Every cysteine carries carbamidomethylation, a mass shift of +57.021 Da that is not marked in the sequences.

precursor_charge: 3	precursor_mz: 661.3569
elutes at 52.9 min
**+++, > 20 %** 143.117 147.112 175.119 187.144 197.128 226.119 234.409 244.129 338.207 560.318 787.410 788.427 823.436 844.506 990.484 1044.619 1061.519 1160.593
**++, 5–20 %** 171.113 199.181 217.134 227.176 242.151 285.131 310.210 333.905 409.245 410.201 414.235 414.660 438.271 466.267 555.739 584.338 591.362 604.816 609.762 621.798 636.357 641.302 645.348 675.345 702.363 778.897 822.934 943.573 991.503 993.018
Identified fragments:
147.112,y1+ +K
560.318,y4+ +RQE
675.345,y5+ +D
788.427,y6+ +L
990.484,y8+ +SD
1061.519,y9+ +A
1160.593,y10+ +V
702.363,y12++ +DK
787.410,y14++ +GL
822.934,y15++ +A
338.207,b3+ +(pyro)-QLL
409.245,b4+ +A
466.267,b5+ +G
778.897,y14-NH3++
197.128,a2+
310.210,a3+
438.271,a5+
143.117,int GL-CO
171.113,int GL
199.181,int LL-CO
227.176,int LL
242.151,int LAG
244.129,int DK
414.235,int GLDK
Proposed peptides: {"(pyro)-QLLAGLDKVASDLDRQEK": "99%"}
PTMs: cyclisation to pyroglutamate on the N-terminus
Elemental formula: C85H144N24O30
Precursor mass error: +0.4 ppm
Protein match: Periplakin (PPL, O60437)
Neutral mass: 1981.049 Da
Order not fixed by the main ion series: Q1-L3, D7-K8, S11-D12, R15-E17

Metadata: The material is from Homo sapiens. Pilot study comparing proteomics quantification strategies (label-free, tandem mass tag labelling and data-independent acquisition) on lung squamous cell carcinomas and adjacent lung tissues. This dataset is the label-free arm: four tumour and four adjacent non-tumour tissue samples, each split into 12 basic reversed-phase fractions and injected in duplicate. Conditions of this sample: material: lung tissue; clinical group: adjacent non-tumor lung; method: label-free LC-MS/MS, Q Exactive, basic reversed-phase fractionation; fraction: bRPLC fraction 11. The enzyme used for digestion was trypsin. Frag. method: HCD.